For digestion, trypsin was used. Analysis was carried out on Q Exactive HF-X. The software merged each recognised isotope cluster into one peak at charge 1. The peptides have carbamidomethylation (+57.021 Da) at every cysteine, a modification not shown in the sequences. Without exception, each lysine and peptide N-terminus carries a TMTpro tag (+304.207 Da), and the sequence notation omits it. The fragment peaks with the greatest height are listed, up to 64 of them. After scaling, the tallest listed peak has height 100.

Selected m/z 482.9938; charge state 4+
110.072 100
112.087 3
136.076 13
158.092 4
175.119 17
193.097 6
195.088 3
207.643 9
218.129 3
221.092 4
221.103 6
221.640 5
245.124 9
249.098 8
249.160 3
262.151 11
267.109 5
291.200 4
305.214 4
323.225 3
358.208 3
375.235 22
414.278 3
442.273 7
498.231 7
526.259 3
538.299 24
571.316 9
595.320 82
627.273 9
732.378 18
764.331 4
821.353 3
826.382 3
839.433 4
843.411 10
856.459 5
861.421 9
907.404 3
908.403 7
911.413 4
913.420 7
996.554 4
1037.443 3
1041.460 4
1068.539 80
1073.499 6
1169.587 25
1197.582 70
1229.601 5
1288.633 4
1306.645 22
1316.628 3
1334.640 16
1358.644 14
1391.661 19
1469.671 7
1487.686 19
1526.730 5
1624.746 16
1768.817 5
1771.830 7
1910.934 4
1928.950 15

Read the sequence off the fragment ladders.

Precursor m/z 482.9938 at 4+ works out to 1927.946 Da neutral mass.

In the y series, reading runs from the C-terminus and begins at water plus a proton (19.018):
y1 175.119: +156.101 = R
y2 262.151: +87.032 = S
y3 375.235: +113.084 = L/I
y4 538.299: +163.064 = Y
y5 595.320: +57.021 = G
y6 732.378: +137.058 = H
y7 861.421: +129.043 = E
y9 1073.499: +212.078 = a gap, perhaps D + P
y10 1229.601: +156.102 = R
y11 1358.644: +129.043 = E
y12 1487.686: +129.042 = E
Interval from the last y ion to the full peptide (MH+): 441.27 = H with the terminal +304.21

b series, read from the N-terminus, beginning at a proton (1.007):
b1 442.273: +441.266 = H with the terminal +304.21
b2 571.316: +129.043 = E
b4 856.459: +285.143 = a gap, perhaps E + R, or V + W
b6 1068.539: +212.080 = a gap, perhaps D + P
b7 1197.582: +129.043 = E
b8 1334.640: +137.058 = H
b9 1391.661: +57.021 = G

Together the steps give HEER<212.080>EHGYLSR, with each open stretch written as its mass. Leu and Ile weigh the same, so both are written L.

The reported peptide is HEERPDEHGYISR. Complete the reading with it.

Gap 212.080 -> PD (212.080)
Its calculated mass is 1927.946 Da, and the precursor gives 1927.946.

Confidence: 0.99
Fragment annotation: 110.072 (H immonium) | 112.087 (R-NH3 immonium) | 136.076 (Y immonium) | 158.092 (y1-NH3+) | 175.119 (y1+) | 193.097 (internal GY-CO) | 195.088 (internal HG) | 221.092 (internal GY) | 221.640 (b1++) | 245.124 (y2-NH3+) | 249.098 (internal EH-H2O) | 262.151 (y2+) | 267.109 (internal EH) | 305.214 (intact tag) | 358.208 (y3-NH3+) | 375.235 (y3+) | 414.278 (a1+) | 442.273 (b1+) | 498.231 (internal ERPD) | 526.259 (b6-NH3++) | 538.299 (y4+) | 571.316 (b2+) | 595.320 (y5+) | 732.378 (y6+) | 839.433 (b4-NH3+) | 843.411 (y7-H2O+) | 856.459 (b4+) | 861.421 (y7+) | 1068.539 (b6+) | 1073.499 (y9+) | 1169.587 (a7+) | 1197.582 (b7+) | 1229.601 (y10+) | 1306.645 (a8+) | 1316.628 (b8-H2O+) | 1334.640 (b8+) | 1358.644 (y11+) | 1391.661 (b9+) | 1469.671 (y12-H2O+) | 1487.686 (y12+) | 1928.950 (prec+)